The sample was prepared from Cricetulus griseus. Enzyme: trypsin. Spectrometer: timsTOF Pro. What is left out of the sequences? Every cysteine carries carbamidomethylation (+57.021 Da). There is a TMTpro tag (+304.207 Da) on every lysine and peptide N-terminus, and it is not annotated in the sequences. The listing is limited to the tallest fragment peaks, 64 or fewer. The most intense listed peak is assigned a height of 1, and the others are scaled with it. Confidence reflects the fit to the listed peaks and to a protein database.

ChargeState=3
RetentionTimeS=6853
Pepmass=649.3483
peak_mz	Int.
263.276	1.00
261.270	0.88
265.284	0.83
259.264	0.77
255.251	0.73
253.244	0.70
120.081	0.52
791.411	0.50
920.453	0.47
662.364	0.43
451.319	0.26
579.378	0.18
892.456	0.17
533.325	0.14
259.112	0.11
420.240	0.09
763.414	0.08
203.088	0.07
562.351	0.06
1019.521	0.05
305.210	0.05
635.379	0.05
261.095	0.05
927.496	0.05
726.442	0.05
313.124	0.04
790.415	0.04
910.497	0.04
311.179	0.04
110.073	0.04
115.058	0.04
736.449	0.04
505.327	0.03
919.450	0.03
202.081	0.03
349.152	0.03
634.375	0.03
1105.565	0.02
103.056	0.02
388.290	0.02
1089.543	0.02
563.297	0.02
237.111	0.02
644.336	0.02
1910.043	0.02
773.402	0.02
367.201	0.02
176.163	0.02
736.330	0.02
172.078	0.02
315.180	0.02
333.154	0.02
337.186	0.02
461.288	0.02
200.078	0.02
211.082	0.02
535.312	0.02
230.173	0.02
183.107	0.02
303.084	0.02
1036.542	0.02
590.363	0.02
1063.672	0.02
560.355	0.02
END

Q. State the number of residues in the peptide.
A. Length: 11 residues.

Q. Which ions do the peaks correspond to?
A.
m/z 451.32: y1
m/z 579.38: y2
m/z 726.44: y3
m/z 420.24: b1
m/z 533.33: b2
m/z 662.36: b3
m/z 791.41: b4
m/z 920.45: b5
m/z 1019.52: b6
m/z 562.35: y2-NH3
m/z 910.50: y5-NH3
m/z 773.40: b4-H2O
m/z 505.33: a2
m/z 634.38: a3
m/z 763.41: a4
m/z 892.46: a5
m/z 349.15: SNF internal
m/z 120.08: Imm-F

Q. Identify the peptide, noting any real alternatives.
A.
1) DLEEEVSNFQK	99%

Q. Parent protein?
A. Septin (Septin11, A0A9J7J874), residues 389 to 399; number of other genes with the same peptide: 5.

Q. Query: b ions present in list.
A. b1, b2, b3, b4, b5 and b6.